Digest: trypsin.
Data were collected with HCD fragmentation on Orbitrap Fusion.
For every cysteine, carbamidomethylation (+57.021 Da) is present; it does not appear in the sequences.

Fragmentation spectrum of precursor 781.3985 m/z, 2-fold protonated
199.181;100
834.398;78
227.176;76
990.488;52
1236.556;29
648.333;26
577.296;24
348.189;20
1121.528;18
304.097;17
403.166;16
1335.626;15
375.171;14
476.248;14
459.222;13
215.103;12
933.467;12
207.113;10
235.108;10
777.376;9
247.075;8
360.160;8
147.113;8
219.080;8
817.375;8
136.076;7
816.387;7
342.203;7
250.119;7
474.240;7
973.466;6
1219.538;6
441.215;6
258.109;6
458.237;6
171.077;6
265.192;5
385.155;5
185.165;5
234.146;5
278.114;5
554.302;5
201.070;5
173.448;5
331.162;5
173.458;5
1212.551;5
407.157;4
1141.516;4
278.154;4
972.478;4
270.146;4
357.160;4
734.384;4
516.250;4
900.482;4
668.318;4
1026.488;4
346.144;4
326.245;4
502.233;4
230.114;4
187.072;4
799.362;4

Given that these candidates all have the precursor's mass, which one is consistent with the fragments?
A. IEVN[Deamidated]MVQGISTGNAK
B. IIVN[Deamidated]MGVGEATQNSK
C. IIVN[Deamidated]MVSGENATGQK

B, that is, IIVN[Deamidated]MGVGEATQNSK. How many b and y ions does each candidate match? 3 for A, 16 for B and 8 for C.

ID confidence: 0.99
Peak annotations:
- a2, 199.181
- y8, 834.398
- b2, 227.176
- y10, 990.488
- y12, 1236.556
- y6, 648.333
- y5, 577.296
- y3, 348.189
- y11, 1121.528
- internal N[Deamidated]MG, 304.097
- internal VN[Deamidated]MG, 403.166
- y13, 1335.626
- y4, 476.248
- y4-NH3, 459.222
- internal VN[Deamidated], 215.103
- y9, 933.467
- y7, 777.376
- internal N[Deamidated]M, 247.075
- y1, 147.113
- internal N[Deamidated]M-CO, 219.080
- y8-NH3, 817.375
- y8-H2O, 816.387
- y10-NH3, 973.466
- y12-NH3, 1219.538
- internal GEA, 258.109
- y4-H2O, 458.237
- y2, 234.146
- b5-H2O, 554.302
- y3-NH3, 331.162
- y10-H2O, 972.478
- y13²⁺, 668.318
- internal VN[Deamidated]M, 346.144
- b3, 326.245
- internal TQ, 230.114
- internal GE, 187.072